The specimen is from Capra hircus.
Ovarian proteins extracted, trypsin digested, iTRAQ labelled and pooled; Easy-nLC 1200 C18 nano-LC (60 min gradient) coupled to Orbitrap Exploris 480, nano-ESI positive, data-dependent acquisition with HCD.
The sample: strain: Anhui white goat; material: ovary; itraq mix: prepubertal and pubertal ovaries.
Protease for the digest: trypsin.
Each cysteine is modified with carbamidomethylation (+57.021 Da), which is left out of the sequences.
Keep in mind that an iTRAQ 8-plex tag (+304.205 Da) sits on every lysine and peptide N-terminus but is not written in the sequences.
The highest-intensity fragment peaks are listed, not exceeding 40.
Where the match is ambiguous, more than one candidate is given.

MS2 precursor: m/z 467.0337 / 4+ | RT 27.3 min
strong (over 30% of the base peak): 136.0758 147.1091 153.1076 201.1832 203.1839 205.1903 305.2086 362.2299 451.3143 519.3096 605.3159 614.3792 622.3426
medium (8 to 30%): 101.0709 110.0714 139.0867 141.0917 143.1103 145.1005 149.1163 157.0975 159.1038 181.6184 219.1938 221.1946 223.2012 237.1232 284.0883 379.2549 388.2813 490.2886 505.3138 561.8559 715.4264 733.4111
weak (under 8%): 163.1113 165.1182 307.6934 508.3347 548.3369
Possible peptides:
1. GQDKITYK (confident)
Modifications: only the fixed ones
Theoretical neutral mass: 1864.1186 Da
Precursor error: -6.9 ppm
Share of listed intensity explained: 41%
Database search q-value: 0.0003
Protein match: Complement factor H (CFH, A0A452FF76)
Organism: Capra hircus
Neutral mass: 1864.106 Da
Assigned peaks: 101.0709 (imm. Q), 136.0758 (imm. Y), 305.2086 (intact tag), 307.6934 (y2++), 362.2299 (b1), 451.3143 (y1), 490.2886 (b2), 519.3096 (b4++), 605.3159 (b3), 614.3792 (y2), 715.4264 (y3)